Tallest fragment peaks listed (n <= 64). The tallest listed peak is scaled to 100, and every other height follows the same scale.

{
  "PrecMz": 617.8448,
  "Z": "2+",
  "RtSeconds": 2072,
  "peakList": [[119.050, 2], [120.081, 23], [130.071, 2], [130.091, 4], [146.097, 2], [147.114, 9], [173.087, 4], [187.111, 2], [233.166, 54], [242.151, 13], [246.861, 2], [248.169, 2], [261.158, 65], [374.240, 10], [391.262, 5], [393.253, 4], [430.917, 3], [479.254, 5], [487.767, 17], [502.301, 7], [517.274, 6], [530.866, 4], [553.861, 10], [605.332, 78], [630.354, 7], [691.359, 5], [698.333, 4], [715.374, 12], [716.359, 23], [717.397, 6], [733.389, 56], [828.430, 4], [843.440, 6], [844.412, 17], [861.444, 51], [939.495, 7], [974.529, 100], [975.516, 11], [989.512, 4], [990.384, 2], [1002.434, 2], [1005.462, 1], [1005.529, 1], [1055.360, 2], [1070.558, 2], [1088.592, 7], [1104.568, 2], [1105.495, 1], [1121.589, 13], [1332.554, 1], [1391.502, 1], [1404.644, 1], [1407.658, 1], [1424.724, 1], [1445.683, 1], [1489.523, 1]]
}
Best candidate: LFLQQPDFVK, 0.99
PTMs: none
Elemental formula: C60H91N13O15
Calculated monoisotopic mass: 1233.6758 Da
Backbone bonds with an ion: 8 of 9
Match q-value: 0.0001
Order not shown by the fragments: P6-D7
Interpreted peaks: 120.081 -> F immonium; 147.114 -> y1; 233.166 -> a2; 242.151 -> LQ internal; 261.158 -> b2; 374.240 -> b3; 393.253 -> y3; 479.254 -> y8-NH3^2+; 487.767 -> y8^2+; 502.301 -> b4; 517.274 -> FLQQ internal; 605.332 -> y5; 630.354 -> b5; 715.374 -> y6-H2O; 716.359 -> y6-NH3; 733.389 -> y6; 843.440 -> y7-H2O; 844.412 -> y7-NH3; 861.444 -> y7; 974.529 -> y8; 989.512 -> b8; 1070.558 -> b9-H2O; 1088.592 -> b9; 1104.568 -> y9-NH3; 1121.589 -> y9

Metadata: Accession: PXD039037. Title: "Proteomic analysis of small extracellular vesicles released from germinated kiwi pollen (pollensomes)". This one is from Actinidia chinensis. Sample details: material: extracellular vesicles from pollen; treatment: germinated pollen; medium: germination medium (10% sucrose, boric acid, calcium nitrate). Digestion protease: trypsin. The mass spectrometer was TripleTOF 6600.